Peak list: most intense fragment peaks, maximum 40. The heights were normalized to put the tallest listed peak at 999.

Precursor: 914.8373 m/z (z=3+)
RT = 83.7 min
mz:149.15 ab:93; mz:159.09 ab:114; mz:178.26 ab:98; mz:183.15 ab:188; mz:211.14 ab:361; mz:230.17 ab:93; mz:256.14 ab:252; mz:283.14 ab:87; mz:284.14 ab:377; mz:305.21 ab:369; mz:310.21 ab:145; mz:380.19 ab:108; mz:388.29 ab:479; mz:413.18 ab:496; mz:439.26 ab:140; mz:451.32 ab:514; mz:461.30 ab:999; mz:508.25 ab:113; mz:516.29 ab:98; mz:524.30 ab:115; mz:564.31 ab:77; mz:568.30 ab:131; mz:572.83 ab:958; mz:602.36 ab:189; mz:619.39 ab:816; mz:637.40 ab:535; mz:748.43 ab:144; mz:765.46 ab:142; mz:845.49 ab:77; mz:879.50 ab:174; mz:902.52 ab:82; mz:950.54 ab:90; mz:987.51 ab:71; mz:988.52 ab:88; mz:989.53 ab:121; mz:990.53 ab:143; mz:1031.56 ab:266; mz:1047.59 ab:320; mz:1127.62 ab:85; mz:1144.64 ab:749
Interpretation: WK[+304.2071]PWEPLVEEPPANQWK[+304.2071]
Chance of being right: 0.99
Modifications: a TMTpro tag on K2 and a TMTpro tag on K17 | Elemental formula: C119[13C]14H194N26[15N]4O32 | Monoisotopic mass: 2741.4827 Da | Mass error: +2.7 ppm | Intensity explained: 80% | Backbone bonds with an ion: 10 of 16 | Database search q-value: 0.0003 | Precursor neutral mass: 2741.490 Da | Order taken from the database: W1-K2, P3-W4, P6-E10
What each peak is:
- immonium W, 159.09
- int. PL-CO, 183.15
- int. PL, 211.14
- int. PW-CO, 256.14
- int. PAN, 283.14
- int. PW, 284.14
- intact tag, 305.21
- int. PLV, 310.21
- int. PPAN, 380.19
- int. PWE, 413.18
- int. EPLV, 439.26
- y1, 451.32
- int. PPANQ, 508.25
- b5 2+, 516.29
- y6 2+, 524.30
- y7-NH3 2+, 564.31
- int. PLVEE, 568.30
- y7 2+, 572.83
- b2-NH3, 602.36
- b2, 619.39
- y2, 637.40
- y3-NH3, 748.43
- y3, 765.46
- int. K[+304.2071]PWE, 845.49
- y4, 879.50
- b4, 902.52
- y5, 950.54
- b14 2+, 989.53
- b5, 1031.56
- y6, 1047.59
- y7-NH3, 1127.62
- y7, 1144.64

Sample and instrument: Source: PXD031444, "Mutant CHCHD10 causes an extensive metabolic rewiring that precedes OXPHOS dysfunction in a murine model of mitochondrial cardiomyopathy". This one is from Mus musculus. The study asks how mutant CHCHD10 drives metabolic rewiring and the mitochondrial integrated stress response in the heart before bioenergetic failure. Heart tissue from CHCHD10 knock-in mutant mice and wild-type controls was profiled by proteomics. The sample: material: heart. Protease: trypsin. Fragment spectra were generated by HCD and measured on Orbitrap Fusion Lumos.